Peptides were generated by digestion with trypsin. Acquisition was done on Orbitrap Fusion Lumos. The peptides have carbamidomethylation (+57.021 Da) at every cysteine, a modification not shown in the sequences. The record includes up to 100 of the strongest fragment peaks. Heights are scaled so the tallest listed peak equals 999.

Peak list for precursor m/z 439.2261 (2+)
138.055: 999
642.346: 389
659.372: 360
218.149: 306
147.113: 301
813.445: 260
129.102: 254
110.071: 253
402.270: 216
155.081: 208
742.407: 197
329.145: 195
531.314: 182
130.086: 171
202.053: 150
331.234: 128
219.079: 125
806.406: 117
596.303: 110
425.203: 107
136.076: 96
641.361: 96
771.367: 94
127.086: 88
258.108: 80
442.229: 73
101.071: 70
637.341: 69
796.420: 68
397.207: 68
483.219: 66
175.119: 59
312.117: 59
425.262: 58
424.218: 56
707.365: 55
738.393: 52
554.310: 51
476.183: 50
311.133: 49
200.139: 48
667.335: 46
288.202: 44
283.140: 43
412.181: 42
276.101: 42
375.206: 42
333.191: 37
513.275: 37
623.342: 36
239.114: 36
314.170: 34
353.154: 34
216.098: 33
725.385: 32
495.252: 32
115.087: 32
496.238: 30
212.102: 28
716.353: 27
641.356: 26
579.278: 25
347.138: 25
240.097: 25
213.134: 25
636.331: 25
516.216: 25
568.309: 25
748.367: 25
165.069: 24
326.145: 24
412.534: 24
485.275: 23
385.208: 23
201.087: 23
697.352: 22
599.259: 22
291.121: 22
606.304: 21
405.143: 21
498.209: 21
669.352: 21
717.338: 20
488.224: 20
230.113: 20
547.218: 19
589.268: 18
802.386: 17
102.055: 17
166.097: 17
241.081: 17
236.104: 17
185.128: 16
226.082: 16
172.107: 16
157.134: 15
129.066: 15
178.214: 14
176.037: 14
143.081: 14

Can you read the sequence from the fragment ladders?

Precursor m/z 439.2261, charge 2+, neutral mass 876.438 Da.

y series from the C-terminal end, starting value H2O + H+ (19.018):
y1 147.113: +128.095 = K
y2 218.149: +71.036 = A
y3 331.234: +113.085 = L/I
y4 402.270: +71.036 = A
y5 531.314: +129.044 = E
y6 659.372: +128.058 = Q
y7 806.406: +147.034 = M(+15.99)
From the final y ion to the full peptide (MH+): 71.04 = A

b series, read from the N-terminus, beginning at a proton (1.007):
b2 219.079: +218.072 = a gap, perhaps A + M(+15.99), or M + S
b3 347.138: +128.059 = Q
b4 476.183: +129.045 = E
b5 547.218: +71.035 = A
MH+ minus water minus the last b ion: 312.22 = perhaps R + R

The matching peptide is AM[Oxidation]QEALAK; 876.438 Da is its calculated mass. The masses do not tell L from I, so that choice is not read from the ladders.

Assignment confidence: 0.99
Annotated peaks: 101.07 immonium Q | 102.06 immonium E | 129.10 y1-H2O | 130.09 y1-NH3 | 147.11 y1 | 155.08 b2-CH4SO | 200.14 y2-H2O | 218.15 y2 | 219.08 b2 | 283.14 b3-CH4SO | 311.13 QEA-H2O internal | 314.17 EAL internal | 329.15 QEA internal | 331.23 y3 | 347.14 b3 | 385.21 EALA internal | 402.27 y4 | 405.14 M[Oxidation]QE internal | 412.18 b4-CH4SO | 442.23 QEAL internal | 476.18 b4 | 483.22 b5-CH4SO | 531.31 y5 | 547.22 b5 | 596.30 b6-CH4SO | 641.36 y6-H2O | 642.35 y6-NH3 | 659.37 y6 | 667.34 b7-CH4SO | 742.41 y7-CH4SO | 806.41 y7